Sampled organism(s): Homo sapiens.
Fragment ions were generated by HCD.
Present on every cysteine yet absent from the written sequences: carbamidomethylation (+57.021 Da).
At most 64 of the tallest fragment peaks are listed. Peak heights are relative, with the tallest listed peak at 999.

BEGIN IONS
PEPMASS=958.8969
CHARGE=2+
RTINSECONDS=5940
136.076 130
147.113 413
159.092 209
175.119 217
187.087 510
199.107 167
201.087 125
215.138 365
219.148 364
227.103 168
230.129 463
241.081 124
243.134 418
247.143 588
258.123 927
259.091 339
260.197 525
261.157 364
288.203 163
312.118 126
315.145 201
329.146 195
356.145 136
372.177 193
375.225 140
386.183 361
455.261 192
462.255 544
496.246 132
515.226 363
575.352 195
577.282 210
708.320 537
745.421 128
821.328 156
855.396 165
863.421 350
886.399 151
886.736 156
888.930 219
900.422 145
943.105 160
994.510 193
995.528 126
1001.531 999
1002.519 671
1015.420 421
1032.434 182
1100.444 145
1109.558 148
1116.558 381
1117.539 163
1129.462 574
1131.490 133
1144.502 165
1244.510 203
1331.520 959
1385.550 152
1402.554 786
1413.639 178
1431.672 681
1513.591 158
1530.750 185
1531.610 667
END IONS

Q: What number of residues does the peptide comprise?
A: 16 residues.

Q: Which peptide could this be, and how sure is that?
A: AWQEASDNCFMDSDIK (almost certain)

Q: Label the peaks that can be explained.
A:
ion	m/z
y11	1331.520
b2	258.123
y12	1402.554
y13	1531.610
y9	1129.462
y4	462.255
y6	708.320
y2	260.197
a2	230.129
y8	1015.420
y1	147.113
b4	515.226
b3	386.183
y5	577.282
imm. W	159.092
int(WQ)	315.145
int(QEA)	329.146
y7	855.396
y13-H2O	1513.591
y14-H2O++	821.328
y12-NH3	1385.550
y3	375.225
int(EA)	201.087

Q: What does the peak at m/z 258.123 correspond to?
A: m/z 258.123 is due to b2, that is, the first 2 residues (AW), charge 1+.

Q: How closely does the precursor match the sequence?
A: The m/z should be 958.8931 in theory, so the error is +4.0 ppm.

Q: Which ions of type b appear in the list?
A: b2, b3 and b4.

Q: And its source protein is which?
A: Kinetochore-associated protein NSL1 homolog (NSL1, Q96IY1), residues 94 to 109.